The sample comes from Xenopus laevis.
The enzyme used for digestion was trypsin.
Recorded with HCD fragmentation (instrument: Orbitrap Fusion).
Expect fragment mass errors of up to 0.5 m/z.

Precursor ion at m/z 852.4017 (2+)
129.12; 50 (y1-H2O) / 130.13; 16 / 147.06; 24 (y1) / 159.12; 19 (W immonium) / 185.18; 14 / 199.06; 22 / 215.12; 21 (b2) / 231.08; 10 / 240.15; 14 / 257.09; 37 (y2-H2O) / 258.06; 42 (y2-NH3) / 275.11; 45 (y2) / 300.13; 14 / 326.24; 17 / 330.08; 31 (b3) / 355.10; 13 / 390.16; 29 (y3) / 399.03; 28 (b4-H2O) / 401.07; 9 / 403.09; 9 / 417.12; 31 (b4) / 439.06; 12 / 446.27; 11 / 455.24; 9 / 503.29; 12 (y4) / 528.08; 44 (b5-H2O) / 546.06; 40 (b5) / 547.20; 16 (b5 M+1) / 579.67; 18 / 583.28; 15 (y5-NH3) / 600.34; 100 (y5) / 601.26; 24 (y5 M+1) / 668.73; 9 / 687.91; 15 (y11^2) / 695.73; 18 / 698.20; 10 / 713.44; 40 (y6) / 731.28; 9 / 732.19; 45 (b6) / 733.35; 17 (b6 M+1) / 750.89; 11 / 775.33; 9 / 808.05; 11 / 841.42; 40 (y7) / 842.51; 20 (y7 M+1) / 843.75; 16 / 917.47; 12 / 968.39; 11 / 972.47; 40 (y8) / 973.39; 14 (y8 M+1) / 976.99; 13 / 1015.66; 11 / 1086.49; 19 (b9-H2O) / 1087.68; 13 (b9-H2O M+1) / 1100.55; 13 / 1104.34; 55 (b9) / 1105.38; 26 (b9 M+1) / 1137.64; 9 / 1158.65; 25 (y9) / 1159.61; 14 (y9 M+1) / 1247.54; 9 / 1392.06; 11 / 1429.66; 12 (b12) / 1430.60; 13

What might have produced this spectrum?
[Acetyl]-GDDSEWMKLPIDQK (0.99)